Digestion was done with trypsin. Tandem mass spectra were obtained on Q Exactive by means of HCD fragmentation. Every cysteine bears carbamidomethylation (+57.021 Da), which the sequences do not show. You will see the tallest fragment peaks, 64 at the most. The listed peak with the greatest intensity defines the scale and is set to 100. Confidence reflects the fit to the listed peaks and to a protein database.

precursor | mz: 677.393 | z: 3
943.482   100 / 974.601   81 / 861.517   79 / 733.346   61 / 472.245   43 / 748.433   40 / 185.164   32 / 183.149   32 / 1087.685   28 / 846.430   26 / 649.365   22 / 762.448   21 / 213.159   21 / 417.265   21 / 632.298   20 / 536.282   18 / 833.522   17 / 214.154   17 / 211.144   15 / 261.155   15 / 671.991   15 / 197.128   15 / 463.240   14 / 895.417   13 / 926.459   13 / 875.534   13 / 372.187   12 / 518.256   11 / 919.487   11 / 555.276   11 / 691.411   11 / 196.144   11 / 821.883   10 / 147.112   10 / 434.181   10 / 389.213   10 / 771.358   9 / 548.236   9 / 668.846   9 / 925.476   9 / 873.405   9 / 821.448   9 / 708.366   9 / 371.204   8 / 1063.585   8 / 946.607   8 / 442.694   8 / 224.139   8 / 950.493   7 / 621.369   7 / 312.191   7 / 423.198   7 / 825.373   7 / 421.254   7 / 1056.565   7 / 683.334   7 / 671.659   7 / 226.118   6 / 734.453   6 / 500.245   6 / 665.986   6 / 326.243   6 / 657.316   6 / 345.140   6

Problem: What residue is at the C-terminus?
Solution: K = lysine.

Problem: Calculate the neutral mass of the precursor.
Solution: It is 2029.157 Da, since (m/z − 1.00728) × 3 gives that value.

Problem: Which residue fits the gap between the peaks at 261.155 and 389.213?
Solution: Here the gap is 128.058, a match for glutamine (Q) with its residue mass of 128.059.

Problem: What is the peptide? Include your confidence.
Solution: VLLLDHGIILPLTNEQNK
Estimated probability: 99%

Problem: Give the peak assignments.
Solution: 147.112 (y1); 183.149 (int(LP-CO)); 185.164 (a2); 211.144 (int(LP)); 213.159 (b2); 261.155 (y2); 312.191 (int(PLT)); 326.243 (b3); 345.140 (int(TNE)); 371.204 (y3-H2O); 372.187 (y3-NH3); 389.213 (y3); 421.254 (int(HGII)); 423.198 (int(LDHG)); 463.240 (y8-H2O^2+); 472.245 (y8^2+); 500.245 (y4-H2O); 518.256 (y4); 555.276 (int(PLTNE)); 632.298 (y5); 683.334 (int(PLTNEQ)); 691.411 (b6); 733.346 (y6); 748.433 (b7); 833.522 (a8); 846.430 (y7); 861.517 (b8); 925.476 (y8-H2O); 926.459 (y8-NH3); 943.482 (y8); 946.607 (a9); 974.601 (b9); 1056.565 (y9); 1087.685 (b10)

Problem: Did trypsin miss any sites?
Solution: The peptide contains none.